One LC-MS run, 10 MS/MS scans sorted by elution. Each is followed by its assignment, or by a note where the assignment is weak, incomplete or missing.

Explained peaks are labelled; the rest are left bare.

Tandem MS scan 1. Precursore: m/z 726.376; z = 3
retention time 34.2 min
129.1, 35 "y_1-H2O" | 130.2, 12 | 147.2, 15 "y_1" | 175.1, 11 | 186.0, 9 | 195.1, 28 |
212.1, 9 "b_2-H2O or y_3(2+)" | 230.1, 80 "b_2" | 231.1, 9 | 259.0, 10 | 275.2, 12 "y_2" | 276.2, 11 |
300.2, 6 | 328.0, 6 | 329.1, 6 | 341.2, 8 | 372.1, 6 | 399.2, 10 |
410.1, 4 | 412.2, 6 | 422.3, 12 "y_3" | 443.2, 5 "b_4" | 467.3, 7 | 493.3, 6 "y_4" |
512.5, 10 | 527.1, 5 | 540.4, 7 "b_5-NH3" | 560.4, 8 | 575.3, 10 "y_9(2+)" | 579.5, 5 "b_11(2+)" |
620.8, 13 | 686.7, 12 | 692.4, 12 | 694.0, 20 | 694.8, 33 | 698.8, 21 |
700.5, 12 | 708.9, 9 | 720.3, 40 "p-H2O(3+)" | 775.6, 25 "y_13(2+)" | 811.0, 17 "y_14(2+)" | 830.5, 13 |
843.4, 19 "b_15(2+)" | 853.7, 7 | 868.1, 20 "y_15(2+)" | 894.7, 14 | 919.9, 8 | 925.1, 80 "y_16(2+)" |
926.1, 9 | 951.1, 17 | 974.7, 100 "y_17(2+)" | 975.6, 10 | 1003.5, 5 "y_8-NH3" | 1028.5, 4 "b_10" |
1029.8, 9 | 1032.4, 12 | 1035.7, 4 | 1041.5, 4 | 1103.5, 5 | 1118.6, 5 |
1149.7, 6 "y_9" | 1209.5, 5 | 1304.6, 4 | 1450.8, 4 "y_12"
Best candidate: TQVNNAVSVDEK(ac)DIEAFKK
Confidence in the match: 80%

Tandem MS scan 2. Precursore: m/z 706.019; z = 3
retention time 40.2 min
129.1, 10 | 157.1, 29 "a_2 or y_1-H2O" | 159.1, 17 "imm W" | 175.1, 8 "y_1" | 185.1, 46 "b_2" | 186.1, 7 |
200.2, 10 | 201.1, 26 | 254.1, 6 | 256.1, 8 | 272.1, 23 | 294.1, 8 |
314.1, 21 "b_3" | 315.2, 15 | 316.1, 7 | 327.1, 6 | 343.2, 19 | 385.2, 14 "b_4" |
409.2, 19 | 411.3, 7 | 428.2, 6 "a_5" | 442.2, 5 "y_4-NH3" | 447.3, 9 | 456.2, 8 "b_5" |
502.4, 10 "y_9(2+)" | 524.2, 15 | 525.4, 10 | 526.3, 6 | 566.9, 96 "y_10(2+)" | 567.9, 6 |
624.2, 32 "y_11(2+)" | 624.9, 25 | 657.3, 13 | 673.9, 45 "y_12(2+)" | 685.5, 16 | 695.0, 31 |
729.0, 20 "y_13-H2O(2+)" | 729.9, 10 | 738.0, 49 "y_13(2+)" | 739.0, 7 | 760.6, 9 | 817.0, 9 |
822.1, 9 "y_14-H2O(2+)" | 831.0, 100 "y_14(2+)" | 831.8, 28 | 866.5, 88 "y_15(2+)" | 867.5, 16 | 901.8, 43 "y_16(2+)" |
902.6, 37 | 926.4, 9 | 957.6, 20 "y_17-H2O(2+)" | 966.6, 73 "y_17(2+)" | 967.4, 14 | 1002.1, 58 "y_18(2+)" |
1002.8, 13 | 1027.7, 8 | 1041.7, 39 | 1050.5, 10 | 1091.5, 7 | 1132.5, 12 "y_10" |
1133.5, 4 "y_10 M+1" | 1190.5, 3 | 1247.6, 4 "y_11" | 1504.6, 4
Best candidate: IAEAAWQVN(deam)ESTENIGARR
Confidence in the match: 90%
Alternatives: IAEAAWQVNESTEN(deam)IGARR, 5%
The doubt is over which residue is modified.
Molecular formula: C89H142N28O32

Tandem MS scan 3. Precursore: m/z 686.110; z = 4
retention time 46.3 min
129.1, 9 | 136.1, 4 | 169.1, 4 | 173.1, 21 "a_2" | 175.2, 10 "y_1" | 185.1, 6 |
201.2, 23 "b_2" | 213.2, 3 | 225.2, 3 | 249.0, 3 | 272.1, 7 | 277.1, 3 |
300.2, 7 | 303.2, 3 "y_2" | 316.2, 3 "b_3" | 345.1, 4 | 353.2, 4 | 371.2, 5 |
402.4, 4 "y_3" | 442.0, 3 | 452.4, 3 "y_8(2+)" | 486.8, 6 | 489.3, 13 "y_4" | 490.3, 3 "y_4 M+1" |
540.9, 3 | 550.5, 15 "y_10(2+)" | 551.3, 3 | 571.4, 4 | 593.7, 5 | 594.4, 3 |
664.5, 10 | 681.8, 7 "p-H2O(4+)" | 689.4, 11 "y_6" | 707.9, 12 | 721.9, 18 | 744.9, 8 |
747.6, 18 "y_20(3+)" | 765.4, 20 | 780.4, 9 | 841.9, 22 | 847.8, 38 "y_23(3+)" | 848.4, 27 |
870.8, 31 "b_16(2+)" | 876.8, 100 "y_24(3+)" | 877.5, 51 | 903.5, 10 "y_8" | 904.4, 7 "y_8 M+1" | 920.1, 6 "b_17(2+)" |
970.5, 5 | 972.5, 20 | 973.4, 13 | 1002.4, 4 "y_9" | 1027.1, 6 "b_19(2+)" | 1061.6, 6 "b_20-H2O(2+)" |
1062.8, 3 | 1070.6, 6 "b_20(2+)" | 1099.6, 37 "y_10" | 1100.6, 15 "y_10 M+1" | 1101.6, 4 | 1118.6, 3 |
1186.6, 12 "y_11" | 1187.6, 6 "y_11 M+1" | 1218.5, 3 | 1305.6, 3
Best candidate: ISN(deam)GEGVERVFQTHSPVVDSISVKR
Confidence in the match: 95%
Molecular formula: C118H193N35O40

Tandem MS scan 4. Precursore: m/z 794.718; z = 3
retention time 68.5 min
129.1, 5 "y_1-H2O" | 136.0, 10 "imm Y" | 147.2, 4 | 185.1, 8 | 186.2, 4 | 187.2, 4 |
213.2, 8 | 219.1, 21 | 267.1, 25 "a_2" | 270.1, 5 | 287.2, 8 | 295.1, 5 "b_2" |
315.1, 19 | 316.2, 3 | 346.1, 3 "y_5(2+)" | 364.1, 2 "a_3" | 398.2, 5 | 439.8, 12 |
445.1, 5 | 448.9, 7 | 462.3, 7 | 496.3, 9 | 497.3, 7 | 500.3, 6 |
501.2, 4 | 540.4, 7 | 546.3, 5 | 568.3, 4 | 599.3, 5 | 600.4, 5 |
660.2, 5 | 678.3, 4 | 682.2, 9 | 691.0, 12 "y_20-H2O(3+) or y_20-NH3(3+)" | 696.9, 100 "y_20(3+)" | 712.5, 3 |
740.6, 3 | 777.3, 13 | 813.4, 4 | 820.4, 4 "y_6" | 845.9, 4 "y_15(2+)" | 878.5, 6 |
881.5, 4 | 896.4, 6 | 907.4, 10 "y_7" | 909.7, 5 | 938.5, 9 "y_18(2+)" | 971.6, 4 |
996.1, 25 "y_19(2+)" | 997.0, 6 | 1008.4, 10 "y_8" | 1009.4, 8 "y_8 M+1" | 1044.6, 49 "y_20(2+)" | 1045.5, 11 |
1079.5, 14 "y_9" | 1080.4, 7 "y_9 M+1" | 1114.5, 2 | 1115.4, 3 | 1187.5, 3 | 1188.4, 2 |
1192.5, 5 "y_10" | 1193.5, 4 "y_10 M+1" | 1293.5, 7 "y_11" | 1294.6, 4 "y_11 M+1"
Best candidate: YMPN(deam)GGAVANITLATSESWRDK
Confidence in the match: 40%

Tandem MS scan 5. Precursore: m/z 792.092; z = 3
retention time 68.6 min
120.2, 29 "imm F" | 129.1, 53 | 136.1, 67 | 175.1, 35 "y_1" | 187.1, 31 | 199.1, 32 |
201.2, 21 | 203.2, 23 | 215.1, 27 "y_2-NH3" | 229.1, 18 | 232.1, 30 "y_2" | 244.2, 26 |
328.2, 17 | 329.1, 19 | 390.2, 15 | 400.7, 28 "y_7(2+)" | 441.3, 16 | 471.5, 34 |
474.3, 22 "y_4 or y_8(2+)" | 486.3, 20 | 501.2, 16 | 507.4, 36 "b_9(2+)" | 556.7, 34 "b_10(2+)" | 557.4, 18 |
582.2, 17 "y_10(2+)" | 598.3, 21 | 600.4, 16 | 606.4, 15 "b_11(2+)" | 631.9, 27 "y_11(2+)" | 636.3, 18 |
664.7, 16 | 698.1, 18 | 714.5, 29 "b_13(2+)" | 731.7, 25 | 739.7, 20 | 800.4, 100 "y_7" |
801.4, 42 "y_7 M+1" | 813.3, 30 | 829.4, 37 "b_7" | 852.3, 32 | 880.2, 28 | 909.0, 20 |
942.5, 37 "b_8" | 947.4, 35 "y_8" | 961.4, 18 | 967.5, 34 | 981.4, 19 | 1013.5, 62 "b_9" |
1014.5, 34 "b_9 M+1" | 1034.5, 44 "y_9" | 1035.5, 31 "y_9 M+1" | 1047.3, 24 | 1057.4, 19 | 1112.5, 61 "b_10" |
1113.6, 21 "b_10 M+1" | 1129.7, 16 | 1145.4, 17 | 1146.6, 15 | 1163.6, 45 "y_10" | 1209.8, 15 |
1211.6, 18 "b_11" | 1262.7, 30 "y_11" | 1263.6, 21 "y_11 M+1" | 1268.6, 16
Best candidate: VKDDLQ(deam)ELAVVESFPTKIEGR
Confidence in the match: 85%
Molecular formula: C105H172N26O36
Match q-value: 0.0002

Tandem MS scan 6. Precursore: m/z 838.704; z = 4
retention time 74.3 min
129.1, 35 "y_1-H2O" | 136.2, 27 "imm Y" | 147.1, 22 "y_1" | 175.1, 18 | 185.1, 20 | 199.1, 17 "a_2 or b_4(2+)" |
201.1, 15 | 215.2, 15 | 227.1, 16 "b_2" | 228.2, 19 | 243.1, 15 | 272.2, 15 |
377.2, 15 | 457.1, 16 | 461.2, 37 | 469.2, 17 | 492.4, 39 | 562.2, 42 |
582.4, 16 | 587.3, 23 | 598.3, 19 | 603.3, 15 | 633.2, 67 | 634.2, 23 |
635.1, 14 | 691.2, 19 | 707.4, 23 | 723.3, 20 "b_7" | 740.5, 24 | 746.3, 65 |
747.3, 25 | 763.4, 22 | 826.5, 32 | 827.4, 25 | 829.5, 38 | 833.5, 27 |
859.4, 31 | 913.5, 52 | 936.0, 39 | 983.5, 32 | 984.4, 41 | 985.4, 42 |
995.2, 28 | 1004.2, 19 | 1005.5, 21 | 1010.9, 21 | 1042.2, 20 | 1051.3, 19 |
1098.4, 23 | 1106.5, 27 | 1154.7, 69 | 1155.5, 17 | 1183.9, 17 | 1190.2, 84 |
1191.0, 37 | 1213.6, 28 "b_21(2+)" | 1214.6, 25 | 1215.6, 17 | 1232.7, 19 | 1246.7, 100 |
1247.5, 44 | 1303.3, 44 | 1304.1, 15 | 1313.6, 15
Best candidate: LLGLNDPLIQISSFDRPNIRYMLMEKFK
Confidence in the match: 50%
Alternatives: KPLFRGSSDVDQLGKILDIIGLPGEEDWPR selected as M+1, 10%
The evidence is split between these peptides.

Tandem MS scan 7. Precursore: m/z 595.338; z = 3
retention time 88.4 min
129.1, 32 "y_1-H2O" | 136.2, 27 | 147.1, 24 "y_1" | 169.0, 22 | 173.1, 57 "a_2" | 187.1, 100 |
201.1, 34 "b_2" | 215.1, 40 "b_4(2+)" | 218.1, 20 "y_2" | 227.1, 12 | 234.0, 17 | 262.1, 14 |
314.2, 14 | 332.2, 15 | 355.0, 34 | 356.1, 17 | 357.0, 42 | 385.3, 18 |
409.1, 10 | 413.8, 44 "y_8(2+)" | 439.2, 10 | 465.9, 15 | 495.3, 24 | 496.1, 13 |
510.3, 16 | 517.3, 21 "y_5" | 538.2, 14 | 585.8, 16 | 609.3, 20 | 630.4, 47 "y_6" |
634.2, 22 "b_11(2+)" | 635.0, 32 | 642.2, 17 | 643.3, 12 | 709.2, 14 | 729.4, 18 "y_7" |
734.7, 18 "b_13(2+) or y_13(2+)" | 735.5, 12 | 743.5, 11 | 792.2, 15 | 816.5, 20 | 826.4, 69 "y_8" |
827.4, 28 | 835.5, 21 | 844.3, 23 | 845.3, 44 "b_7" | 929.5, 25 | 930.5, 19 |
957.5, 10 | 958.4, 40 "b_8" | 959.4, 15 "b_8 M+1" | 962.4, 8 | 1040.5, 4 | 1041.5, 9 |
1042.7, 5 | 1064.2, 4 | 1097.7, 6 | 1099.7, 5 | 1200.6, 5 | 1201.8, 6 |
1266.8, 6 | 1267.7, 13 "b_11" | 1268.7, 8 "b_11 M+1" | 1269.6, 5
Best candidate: ISN(deam)IREMLPVLEAVAK
Confidence in the match: 80%

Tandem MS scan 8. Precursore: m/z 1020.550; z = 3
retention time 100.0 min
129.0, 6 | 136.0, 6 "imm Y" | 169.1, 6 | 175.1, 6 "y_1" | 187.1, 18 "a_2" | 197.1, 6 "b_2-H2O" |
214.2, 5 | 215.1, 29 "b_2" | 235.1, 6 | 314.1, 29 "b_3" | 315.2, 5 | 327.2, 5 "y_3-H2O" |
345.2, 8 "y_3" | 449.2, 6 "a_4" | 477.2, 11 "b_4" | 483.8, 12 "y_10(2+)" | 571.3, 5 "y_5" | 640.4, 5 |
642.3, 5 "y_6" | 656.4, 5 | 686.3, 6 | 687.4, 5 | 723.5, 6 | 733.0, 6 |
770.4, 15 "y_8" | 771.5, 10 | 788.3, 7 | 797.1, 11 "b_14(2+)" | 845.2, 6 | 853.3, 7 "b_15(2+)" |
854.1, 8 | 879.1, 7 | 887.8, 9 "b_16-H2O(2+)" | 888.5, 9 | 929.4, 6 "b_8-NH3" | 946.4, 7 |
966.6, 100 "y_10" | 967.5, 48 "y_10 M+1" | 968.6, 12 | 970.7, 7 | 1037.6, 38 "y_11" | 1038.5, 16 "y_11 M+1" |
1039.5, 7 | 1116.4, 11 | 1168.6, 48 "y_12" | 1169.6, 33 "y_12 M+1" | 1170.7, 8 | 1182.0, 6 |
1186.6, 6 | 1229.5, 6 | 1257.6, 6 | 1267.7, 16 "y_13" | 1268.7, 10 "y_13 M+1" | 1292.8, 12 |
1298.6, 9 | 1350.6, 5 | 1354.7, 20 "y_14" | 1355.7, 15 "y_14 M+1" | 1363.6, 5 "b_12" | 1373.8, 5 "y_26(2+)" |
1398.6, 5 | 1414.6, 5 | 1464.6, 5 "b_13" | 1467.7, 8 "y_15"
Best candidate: TLVYPAK(ac)MTDSNTQLSVMAPVGAALLGLR
Confidence in the match: 35%

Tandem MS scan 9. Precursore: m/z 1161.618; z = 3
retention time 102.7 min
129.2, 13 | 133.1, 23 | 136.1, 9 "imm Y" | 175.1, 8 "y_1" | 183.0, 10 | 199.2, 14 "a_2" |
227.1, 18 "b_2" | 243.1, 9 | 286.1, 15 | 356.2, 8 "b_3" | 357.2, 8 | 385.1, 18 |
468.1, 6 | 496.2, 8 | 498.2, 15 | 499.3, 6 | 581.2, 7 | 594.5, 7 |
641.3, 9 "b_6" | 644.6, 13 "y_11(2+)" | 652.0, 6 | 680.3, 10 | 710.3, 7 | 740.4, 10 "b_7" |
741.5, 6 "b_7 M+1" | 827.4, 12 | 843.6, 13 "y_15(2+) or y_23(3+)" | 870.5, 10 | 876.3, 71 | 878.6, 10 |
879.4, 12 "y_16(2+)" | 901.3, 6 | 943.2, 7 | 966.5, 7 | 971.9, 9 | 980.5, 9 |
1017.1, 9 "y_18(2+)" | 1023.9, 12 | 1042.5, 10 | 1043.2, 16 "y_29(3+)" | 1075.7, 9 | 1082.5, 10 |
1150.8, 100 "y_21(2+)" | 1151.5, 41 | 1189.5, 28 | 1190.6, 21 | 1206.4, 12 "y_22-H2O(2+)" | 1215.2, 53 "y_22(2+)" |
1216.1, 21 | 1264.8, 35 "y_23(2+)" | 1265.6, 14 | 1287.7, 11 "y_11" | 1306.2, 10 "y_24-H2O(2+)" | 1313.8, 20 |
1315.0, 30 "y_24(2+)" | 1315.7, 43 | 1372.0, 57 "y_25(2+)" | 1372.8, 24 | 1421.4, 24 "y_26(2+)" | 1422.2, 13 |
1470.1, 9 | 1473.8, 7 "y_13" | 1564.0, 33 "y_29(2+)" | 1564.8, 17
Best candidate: ILEPGMVLTVEPGLYIAPDADVPEQYRGIGIR selected as M+1
Confidence in the match: 90%
Molecular formula: C158H253N39O47S
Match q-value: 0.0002

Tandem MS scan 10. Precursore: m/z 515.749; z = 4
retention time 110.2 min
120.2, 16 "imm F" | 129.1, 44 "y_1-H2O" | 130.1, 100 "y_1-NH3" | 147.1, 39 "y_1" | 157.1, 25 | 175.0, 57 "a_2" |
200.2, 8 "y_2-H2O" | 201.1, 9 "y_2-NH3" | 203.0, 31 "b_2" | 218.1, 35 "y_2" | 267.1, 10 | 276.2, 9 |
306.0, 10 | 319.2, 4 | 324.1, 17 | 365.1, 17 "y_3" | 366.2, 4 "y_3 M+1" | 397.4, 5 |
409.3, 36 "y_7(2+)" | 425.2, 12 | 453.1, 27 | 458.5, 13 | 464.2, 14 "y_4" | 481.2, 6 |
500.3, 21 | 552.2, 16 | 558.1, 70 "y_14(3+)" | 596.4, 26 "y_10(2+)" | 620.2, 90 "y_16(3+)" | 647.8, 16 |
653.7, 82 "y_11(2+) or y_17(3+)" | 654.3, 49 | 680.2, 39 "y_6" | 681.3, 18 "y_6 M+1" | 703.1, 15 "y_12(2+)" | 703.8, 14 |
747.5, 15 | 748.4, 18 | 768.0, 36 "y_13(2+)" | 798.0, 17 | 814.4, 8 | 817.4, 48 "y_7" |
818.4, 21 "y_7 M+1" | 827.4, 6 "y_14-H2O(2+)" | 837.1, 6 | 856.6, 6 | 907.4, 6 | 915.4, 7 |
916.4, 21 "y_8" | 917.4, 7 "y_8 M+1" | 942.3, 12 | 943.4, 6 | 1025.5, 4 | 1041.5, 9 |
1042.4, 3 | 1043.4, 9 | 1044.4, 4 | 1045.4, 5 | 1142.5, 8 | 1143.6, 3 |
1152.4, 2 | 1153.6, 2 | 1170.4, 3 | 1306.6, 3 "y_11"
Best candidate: TTGEHEVN(deam)FQVHSEVFAK
Confidence in the match: 90%
Alternatives: TTGEHEVNFQ(deam)VHSEVFAK, 10%
The doubt is over which residue is modified.
Molecular formula: C91H134N24O31

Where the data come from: The proteins underwent trypsin digestion. Tandem mass spectra were obtained on Orbitrap Fusion by means of HCD fragmentation. Low-resolution MS/MS; allow 0.5 m/z on fragment masses.